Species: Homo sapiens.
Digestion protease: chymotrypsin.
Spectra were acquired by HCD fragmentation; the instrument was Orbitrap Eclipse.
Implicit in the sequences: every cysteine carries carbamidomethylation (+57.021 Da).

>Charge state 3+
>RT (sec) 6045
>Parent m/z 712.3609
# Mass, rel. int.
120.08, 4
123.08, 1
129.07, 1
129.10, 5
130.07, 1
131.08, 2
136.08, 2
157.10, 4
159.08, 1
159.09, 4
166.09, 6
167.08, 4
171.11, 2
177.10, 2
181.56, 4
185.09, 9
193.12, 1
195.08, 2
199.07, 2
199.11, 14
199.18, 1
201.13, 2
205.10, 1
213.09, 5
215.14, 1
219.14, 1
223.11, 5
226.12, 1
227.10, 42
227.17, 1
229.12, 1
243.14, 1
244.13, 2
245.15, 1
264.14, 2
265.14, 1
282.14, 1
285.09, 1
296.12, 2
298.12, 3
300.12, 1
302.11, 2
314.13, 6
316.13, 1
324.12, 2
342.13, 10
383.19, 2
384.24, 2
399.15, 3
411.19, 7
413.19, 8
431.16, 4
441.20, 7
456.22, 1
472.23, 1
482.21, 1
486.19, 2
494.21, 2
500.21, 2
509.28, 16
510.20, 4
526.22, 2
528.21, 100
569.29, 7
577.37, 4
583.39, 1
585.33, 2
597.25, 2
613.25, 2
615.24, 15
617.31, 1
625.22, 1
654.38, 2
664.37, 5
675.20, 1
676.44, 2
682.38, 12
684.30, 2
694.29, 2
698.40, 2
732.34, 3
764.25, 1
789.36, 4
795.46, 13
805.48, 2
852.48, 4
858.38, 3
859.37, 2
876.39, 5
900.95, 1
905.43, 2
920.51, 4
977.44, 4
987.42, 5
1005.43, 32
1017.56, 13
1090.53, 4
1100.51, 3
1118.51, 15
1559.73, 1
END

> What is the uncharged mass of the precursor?
The calculation (m/z − 1.00728) × 3 returns 2134.061 Da.

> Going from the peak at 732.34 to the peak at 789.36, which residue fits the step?
With a residue mass of 57.02, glycine (G) matches the gap of 57.02.

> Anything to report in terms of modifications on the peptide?
Nope.

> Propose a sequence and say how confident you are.
KLASGCDGSEIPDEVKLIGF
Confidence in the match: very strong

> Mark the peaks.
b10 = 1005.43 | y9^2 = 509.28 | b11 = 1118.51 | y9 = 1017.56 | int. PDEVKL = 682.38 | int. PDE = 342.13 | int. PDEVK = 569.29 | int. PDEV = 441.20 | y1 = 166.09 | b10-18 = 987.42 | y2 = 223.11 | b9 = 876.39 | imm F = 120.08 | y5 = 577.37 | y8 = 920.51 | a10 = 977.44 | b8 = 789.36 | a11 = 1090.53 | b9-18 = 858.38 | b7 = 732.34 | b11-18 = 1100.51 | y7 = 805.48 | int. PDE-18 = 324.12 | b9-17 = 859.37 | y6 = 676.44 | b10-18^2 = 494.21 | y2-18 = 205.10 | b6 = 617.31

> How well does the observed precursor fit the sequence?
m/z calculated: 712.3612. Resulting error: -0.4 ppm.

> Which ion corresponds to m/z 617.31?
The ion b6 accounts for m/z 617.31: the first 6 residues (KLASGC), charge 1+.

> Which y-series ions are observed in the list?
y1, y2, y5, y6, y7, y8 and y9.

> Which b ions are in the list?
b6, b7, b8, b9, b10 and b11.